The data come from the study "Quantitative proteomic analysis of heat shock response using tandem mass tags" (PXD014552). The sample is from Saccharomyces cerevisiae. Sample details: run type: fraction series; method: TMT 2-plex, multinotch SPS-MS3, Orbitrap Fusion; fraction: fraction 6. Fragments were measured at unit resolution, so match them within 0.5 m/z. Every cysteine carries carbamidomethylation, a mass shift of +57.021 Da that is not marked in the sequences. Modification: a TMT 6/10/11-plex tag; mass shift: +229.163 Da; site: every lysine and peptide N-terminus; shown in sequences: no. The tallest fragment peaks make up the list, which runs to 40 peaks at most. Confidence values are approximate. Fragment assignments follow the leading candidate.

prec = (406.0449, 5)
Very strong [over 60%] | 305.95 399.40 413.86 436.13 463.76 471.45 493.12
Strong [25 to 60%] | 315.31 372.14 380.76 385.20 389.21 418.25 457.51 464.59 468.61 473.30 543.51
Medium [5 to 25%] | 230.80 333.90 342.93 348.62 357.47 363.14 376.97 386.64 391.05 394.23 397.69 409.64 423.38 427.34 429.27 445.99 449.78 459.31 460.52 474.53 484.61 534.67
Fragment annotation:
| m/z | ion |
|---|---|
| 473.30 | y2 +PK |
| 436.13 | y5 2+ +QLR |
| 493.12 | y6 2+ +N |
| 543.51 | y7 2+ +T |
| 471.45 | b4 2+ |
Interpretation: KCGHTNQLRPK
Chance of being right: 95%
Mods: only the fixed ones
Chemical formula: C79[13C]12H155N24[15N]3O22S
Calculated mass: 2025.1874 Da
Cleavages seen: 4 of 10
Measured neutral mass: 2025.188 Da